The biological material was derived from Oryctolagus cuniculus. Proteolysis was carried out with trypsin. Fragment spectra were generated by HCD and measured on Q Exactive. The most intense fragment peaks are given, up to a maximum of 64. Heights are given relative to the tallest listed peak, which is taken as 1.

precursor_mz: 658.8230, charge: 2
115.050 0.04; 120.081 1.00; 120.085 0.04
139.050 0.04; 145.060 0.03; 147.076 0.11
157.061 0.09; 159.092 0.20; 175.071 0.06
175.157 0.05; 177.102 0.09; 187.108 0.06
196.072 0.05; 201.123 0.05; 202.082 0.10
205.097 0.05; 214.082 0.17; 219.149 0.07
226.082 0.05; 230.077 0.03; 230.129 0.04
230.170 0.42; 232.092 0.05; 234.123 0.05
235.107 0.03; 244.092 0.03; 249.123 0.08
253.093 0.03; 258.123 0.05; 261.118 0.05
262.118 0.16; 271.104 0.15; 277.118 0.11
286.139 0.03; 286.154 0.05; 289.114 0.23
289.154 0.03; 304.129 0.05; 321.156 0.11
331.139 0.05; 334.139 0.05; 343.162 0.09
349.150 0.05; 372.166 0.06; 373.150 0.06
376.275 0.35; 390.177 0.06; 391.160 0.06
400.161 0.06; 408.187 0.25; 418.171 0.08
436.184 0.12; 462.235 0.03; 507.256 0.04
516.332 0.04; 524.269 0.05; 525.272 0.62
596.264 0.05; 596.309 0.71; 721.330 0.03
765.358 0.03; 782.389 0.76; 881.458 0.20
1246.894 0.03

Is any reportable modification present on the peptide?
Yes, list methylthio (MMTS) blocking on C9 and a TMT 6/10/11-plex tag on K10.

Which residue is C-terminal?
Lysine, i.e. K.

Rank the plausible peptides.
SSGGFVWAC(mmts)K(tmt)
Confidence: 0.99

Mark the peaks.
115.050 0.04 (int(GG)); 120.081 1.00 (immonium F); 120.085 0.04 (unknown)
139.050 0.04 (unknown); 145.060 0.03 (int(SG)); 147.076 0.11 (a2)
157.061 0.09 (b2-H2O); 159.092 0.20 (immonium W); 175.071 0.06 (b2)
175.157 0.05 (unknown); 177.102 0.09 (int(GF-CO)); 187.108 0.06 (unknown)
196.072 0.05 (unknown); 201.123 0.05 (unknown); 202.082 0.10 (int(SGG))
205.097 0.05 (int(GF)); 214.082 0.17 (b3-H2O); 219.149 0.07 (unknown)
226.082 0.05 (unknown); 230.077 0.03 (unknown); 230.129 0.04 (int(WA-CO))
230.170 0.42 (tag ion); 232.092 0.05 (b3); 234.123 0.05 (unknown)
235.107 0.03 (unknown); 244.092 0.03 (unknown); 249.123 0.08 (unknown)
253.093 0.03 (unknown); 258.123 0.05 (int(WA)); 261.118 0.05 (a4)
262.118 0.16 (int(GGF)); 271.104 0.15 (b4-H2O); 277.118 0.11 (unknown)
286.139 0.03 (unknown); 286.154 0.05 (int(VW)); 289.114 0.23 (b4)
289.154 0.03 (unknown); 304.129 0.05 (unknown); 321.156 0.11 (unknown)
331.139 0.05 (unknown); 334.139 0.05 (unknown); 343.162 0.09 (unknown)
349.150 0.05 (int(SGGF)); 372.166 0.06 (unknown); 373.150 0.06 (unknown)
376.275 0.35 (y1); 390.177 0.06 (unknown); 391.160 0.06 (unknown)
400.161 0.06 (unknown); 408.187 0.25 (a5); 418.171 0.08 (b5-H2O)
436.184 0.12 (b5); 462.235 0.03 (unknown); 507.256 0.04 (unknown)
516.332 0.04 (unknown); 524.269 0.05 (unknown); 525.272 0.62 (y2)
596.264 0.05 (unknown); 596.309 0.71 (y3); 721.330 0.03 (b7)
765.358 0.03 (y4-NH3); 782.389 0.76 (y4); 881.458 0.20 (y5)
1246.894 0.03 (unknown)